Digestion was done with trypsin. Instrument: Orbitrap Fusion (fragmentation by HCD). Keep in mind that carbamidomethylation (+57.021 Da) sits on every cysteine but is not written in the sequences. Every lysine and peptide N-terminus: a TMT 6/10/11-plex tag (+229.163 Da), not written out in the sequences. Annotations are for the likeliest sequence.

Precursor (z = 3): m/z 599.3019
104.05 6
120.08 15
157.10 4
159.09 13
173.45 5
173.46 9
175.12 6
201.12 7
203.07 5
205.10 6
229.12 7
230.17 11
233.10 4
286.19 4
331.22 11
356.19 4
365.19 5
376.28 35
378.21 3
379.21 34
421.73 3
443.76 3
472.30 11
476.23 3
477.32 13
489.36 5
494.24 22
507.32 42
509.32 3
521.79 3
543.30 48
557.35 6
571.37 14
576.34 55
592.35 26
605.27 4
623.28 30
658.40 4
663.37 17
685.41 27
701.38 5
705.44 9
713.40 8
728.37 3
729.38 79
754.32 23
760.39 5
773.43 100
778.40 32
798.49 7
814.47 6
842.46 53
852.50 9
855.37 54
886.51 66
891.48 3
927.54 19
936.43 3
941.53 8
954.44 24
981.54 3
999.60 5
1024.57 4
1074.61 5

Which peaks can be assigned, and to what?
729.38 b4; 855.37 y7; 842.46 b5; 543.30 b3; 379.21 y3; 623.28 y5; 954.44 y8; 754.32 y6; 494.24 y4; 120.08 immonium F; 159.09 immonium W; 230.17 cleaved tag; 331.22 b1; 941.53 b6; 201.12 VT internal; 175.12 y1; 814.47 a5; 205.10 TM-28 internal; 104.05 immonium M; 701.38 a4; 1024.57 b7-18; 233.10 TM internal; 605.27 y5-18; 936.43 y8-18; 476.23 y4-18

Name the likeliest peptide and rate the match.
TPDWLVTMEN(deam)GFR (secure)